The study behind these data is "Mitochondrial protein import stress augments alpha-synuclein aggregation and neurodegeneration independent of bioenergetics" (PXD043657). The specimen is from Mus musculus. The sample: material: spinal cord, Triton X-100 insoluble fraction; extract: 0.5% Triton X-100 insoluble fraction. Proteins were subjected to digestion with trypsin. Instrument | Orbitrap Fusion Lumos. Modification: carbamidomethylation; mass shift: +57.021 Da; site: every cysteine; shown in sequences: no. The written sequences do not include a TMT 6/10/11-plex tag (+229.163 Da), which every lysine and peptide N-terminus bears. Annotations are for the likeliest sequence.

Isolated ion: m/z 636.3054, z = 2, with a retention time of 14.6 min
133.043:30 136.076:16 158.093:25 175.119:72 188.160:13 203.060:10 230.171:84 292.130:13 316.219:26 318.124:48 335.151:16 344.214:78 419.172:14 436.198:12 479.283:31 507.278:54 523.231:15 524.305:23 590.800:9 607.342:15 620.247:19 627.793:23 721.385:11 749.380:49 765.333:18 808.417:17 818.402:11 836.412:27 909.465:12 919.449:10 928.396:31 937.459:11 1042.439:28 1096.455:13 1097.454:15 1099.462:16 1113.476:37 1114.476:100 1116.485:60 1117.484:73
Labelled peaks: y1 +R at 175.119 | y2 +C at 335.151 | y3 +T at 436.198 | y4 +S at 523.231 | y6 +QN at 765.333 | y7 +Y at 928.396 | b1 +N at 344.214 | b2 +Y at 507.278 | b4 +QN at 749.380 | b5 +S at 836.412 | b6 +T at 937.459 | y1-NH3 at 158.093 | y2-NH3 at 318.124 | y3-NH3 at 419.172 | y5-NH3 at 620.247 | b5-H2O at 818.402 | b6-H2O at 919.449 | a1 at 316.219 | a2 at 479.283 | a3 at 607.342 | a4 at 721.385 | a5 at 808.417 | a6 at 909.465 | precursor-NH3++ at 627.793 | int(YQ) at 292.130 | immonium C(cam) at 133.043 | immonium Y at 136.076 | tag ion at 230.171
Peptide candidates:
  NYQNSTCR [99%]
Modifications: only the fixed ones
Molecular formula: C48[13C]4H83N16[15N]O18S
Monoisotopic mass: 1270.5927 Da
Precursor error: +2.8 ppm
Matched intensity: 66%
Bond coverage: 6 of 7
Neutral mass: 1270.596 Da
Peptide ends: one end was not made by the enzyme